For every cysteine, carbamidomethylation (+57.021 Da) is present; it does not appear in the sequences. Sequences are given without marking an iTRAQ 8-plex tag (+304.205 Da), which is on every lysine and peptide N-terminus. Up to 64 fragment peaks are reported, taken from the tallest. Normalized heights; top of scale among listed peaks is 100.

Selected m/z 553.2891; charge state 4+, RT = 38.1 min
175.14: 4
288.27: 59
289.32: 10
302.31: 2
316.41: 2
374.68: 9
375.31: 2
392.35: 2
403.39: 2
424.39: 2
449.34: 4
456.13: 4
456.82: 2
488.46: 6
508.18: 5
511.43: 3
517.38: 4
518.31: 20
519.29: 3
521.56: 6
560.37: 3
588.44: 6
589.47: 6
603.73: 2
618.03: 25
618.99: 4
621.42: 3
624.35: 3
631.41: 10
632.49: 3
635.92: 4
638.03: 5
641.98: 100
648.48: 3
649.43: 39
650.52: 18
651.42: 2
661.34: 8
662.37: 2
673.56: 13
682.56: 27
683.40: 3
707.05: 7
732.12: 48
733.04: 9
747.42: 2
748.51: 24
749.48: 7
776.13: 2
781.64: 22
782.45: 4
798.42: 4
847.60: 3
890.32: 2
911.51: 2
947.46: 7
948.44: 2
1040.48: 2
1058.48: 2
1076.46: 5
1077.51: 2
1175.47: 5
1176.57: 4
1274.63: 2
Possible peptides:
- SGSIVVEGHELHEEDIR (99%)
PTMs: only the fixed ones
Molecular formula: C87[13C]7H152N27[15N]O33
Precursor mass error: -0.4 ppm
Bonds covered: 13 of 16
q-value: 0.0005
Protein match: Isoleucine--tRNA ligase, cytoplasmic (Iars1, F1LS86)
Location: 930-946
Observed mass: 2209.127 Da
Order not fixed by the main ion series: S3-I4, G8-H9
Ions assigned: {"b15^3": 641.98, "y2": 288.27, "y12^2": 732.12, "b4": 649.43, "y11^2": 682.56, "y10^2": 618.03, "b5": 748.51, "y13^2": 781.64, "b3-H2O": 518.31, "y11-H2O^2 or b16-H2O^3": 673.56, "b4-H2O": 631.41, "b5^2": 374.68, "y5": 661.34, "b5 M+1": 749.48, "b11^2": 707.05, "b2": 449.34, "y6": 798.42, "y1": 175.14, "b3-H2O M+1": 519.29, "b4-H2O M+1": 632.49, "b6": 847.60, "y5 M+1": 662.37, "y7": 911.51, "b1": 392.35, "y8": 1040.48, "y3": 403.39}

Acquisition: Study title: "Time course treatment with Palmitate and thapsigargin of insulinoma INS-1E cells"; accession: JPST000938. The sample analysed here came from Rattus rattus. Sample conditions: material: INS-1E insulinoma cells; strain: INS-1E. Digestion of the proteins employed trypsin. The fragmentation method was CID, and the measurements were made on LTQ Orbitrap Velos. Low-resolution MS/MS; allow 0.5 m/z on fragment masses.